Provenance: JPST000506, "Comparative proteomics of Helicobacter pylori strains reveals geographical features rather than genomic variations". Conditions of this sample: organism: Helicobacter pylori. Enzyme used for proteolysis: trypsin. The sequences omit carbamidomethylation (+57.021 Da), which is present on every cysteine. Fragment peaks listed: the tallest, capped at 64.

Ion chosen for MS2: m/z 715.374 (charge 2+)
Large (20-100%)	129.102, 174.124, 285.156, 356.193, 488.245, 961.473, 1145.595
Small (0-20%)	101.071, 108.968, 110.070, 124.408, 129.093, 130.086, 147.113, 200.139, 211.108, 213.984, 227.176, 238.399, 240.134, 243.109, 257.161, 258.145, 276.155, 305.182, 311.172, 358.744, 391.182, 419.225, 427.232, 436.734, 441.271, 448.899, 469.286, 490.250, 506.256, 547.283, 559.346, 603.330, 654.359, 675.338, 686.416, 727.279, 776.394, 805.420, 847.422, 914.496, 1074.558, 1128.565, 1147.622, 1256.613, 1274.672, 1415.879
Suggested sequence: [Carbamyl]-IQALNATQQNSAK
Probability correct: 85%
Could also be: none found
PTMs: carbamylation on the N-terminus
Calculated mass: 1428.7321 Da
Bond coverage: 10 of 12
Precursor neutral mass: 1428.733 Da
Assignments:
mz,ion
147.113,y1+
305.182,y3+
419.225,y4+
547.283,y5+
675.338,y6+
776.394,y7+
847.422,y8+
961.473,y9+
1074.558,y10+
1145.595,y11+
285.156,b2+
356.193,b3+
654.359,b6+
130.086,y1-NH3+
200.139,y2-H2O+
1128.565,y11-NH3+
1256.613,y12-NH3+
129.102,a1+
257.161,a2+
243.109,internal QN
427.232,internal QALN
101.071,immonium Q